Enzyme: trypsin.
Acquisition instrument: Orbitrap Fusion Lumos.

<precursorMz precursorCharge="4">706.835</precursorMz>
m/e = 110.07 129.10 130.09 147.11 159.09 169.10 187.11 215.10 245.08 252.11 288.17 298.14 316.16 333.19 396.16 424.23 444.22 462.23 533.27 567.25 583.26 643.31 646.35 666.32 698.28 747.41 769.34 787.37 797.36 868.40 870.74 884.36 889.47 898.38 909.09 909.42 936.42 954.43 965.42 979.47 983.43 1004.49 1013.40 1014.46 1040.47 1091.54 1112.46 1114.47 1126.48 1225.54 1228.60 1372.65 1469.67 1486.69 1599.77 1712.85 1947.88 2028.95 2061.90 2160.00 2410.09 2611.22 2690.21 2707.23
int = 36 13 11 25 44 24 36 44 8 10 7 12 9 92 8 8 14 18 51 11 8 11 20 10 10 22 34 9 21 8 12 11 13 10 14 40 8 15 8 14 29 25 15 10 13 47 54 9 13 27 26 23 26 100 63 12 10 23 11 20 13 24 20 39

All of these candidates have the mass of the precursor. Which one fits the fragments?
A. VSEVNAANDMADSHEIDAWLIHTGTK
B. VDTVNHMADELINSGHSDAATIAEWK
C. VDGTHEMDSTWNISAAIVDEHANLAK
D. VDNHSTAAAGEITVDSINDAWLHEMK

Answer: B
A count of matched b and y ions gives 5 for A, 26 for B, 4 for C and 6 for D.

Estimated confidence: 99%
Fragment matches: 110.07 [immonium H] | 129.10 [y1-H2O+] | 130.09 [y1-NH3+] | 147.11 [y1+] | 159.09 [immonium W] | 187.11 [a2+] | 215.10 [b2+] | 245.08 [int. DE] | 252.11 [int. NH] | 298.14 [b3-H2O+] | 316.16 [b3+] | 333.19 [y2+] | 396.16 [int. NSGH] | 444.22 [y3-H2O+] | 462.23 [y3+] | 533.27 [y4+] | 643.31 [y12++] | 646.35 [y5+] | 666.32 [b6+] | 747.41 [y6+] | 797.36 [b7+] | 868.40 [b8+] | 870.74 [y24+++] | 889.47 [y8+] | 909.09 [y25+++] | 909.42 [y25+++ isotope] | 965.42 [b9-H2O+] | 983.43 [b9+] | 1004.49 [y9+] | 1091.54 [y10+] | 1112.46 [b10+] | 1225.54 [b11+] | 1228.60 [y11+] | 1372.65 [y13+] | 1469.67 [y14-NH3+] | 1486.69 [y14+] | 1599.77 [y15+] | 1712.85 [y16+] | 2410.09 [y22+] | 2707.23 [y25-H2O+]